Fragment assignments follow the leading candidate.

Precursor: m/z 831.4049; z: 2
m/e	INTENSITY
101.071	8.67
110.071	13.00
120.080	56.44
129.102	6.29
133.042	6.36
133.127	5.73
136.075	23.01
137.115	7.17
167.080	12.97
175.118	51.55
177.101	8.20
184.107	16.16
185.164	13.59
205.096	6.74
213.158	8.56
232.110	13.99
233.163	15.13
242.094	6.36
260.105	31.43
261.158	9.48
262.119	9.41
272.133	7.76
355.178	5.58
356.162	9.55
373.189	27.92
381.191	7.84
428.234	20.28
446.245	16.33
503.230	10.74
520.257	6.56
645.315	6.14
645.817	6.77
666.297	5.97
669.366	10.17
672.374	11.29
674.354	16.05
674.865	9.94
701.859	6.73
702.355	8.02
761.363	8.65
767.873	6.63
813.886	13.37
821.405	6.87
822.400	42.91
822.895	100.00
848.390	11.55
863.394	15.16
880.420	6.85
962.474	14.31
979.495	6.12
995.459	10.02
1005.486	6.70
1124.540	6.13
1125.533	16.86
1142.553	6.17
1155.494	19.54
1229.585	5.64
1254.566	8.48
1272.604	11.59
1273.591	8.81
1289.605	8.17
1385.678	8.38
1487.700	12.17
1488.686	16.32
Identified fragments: 101.071 is a1; 120.080 is imm. F; 136.075 is imm. Y; 175.118 is y1; 232.110 is a2; 233.163 is int(LF-CO); 242.094 is b2-H2O; 260.105 is b2; 261.158 is int(LF); 272.133 is y2-H2O; 355.178 is b3-H2O; 356.162 is b3-NH3; 373.189 is b3; 381.191 is y6-H2O(2+); 428.234 is y3-H2O; 446.245 is y3; 503.230 is b4-NH3; 520.257 is b4; 645.315 is y10(2+); 645.817 is y10(2+) isotope; 666.297 is b5-NH3; 701.859 is y11(2+); 702.355 is y11(2+) isotope; 761.363 is y6-H2O; 822.400 is parent-H2O(2+); 822.895 is parent-NH3(2+); 863.394 is y7-NH3; 880.420 is y7; 979.495 is y8; 1124.540 is y9-H2O; 1125.533 is y9-NH3; 1142.553 is y9; 1272.604 is y10-NH3; 1385.678 is y11-NH3; 1487.700 is b12
Top candidate: QMLFYVTAFDRDR (prob. 0.99)
Elemental formula: C75H112N20O21S
Mass error: -4.8 ppm
Protein match: E3 ubiquitin-protein ligase TRIP12 (TRIP12, Q14669)

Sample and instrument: Species sampled: Homo sapiens. Sample details: extract: whole proteome; method: triplex SILAC (light/medium/heavy), basic reversed-phase fractionation, Q Exactive; silac mix: light lenalidomide 1 uM, medium lenalidomide 10 uM, heavy DMSO; fraction: 21. The proteins had been digested by trypsin. Ions fragmented via HCD.